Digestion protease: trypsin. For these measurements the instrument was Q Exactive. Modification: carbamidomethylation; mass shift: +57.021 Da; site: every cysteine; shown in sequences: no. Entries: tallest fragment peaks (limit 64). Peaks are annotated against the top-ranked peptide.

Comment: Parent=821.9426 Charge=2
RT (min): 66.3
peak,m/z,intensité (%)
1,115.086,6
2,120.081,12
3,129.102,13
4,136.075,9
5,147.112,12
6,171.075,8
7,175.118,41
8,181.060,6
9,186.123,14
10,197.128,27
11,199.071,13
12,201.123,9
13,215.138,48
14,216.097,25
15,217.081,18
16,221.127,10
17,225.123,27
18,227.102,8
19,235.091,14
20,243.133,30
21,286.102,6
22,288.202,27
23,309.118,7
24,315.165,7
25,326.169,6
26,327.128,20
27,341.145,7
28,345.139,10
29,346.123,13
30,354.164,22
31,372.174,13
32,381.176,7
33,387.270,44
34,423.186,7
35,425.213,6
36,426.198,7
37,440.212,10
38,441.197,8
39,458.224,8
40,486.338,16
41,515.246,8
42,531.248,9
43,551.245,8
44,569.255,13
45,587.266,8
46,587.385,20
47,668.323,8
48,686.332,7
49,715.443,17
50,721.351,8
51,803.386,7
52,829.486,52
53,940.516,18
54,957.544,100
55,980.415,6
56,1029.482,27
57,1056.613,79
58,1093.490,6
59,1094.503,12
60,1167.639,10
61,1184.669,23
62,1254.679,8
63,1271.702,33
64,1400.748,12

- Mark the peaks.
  [(175.12, "y1"), (288.20, "y2"), (387.27, "y3"), (486.34, "y4"), (587.39, "y5"), (715.44, "y6"), (829.49, "y7"), (957.54, "y8"), (1056.61, "y9"), (1184.67, "y10"), (1271.70, "y11"), (1400.75, "y12"), (243.13, "b2"), (372.17, "b3"), (587.27, "b5"), (686.33, "b6"), (940.52, "y8-NH3"), (1167.64, "y10-NH3"), (1254.68, "y11-NH3"), (225.12, "b2-H2O"), (354.16, "b3-H2O"), (441.20, "b4-H2O"), (569.26, "b5-H2O"), (668.32, "b6-H2O"), (215.14, "a2"), (199.07, "int ES-H2O"), (201.12, "int TV"), (216.10, "int SQ"), (217.08, "int ES"), (315.17, "int SQV"), (327.13, "int ESQ-H2O"), (345.14, "int ESQ"), (458.22, "int LESQ")]

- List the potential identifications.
  ELESQVQNQTVVLR
How sure: 99%
Lower-ranked matches: none close

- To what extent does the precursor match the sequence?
  The m/z calculates to 821.9416, so the error is +1.2 ppm.

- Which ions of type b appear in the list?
  b2, b3, b5 and b6.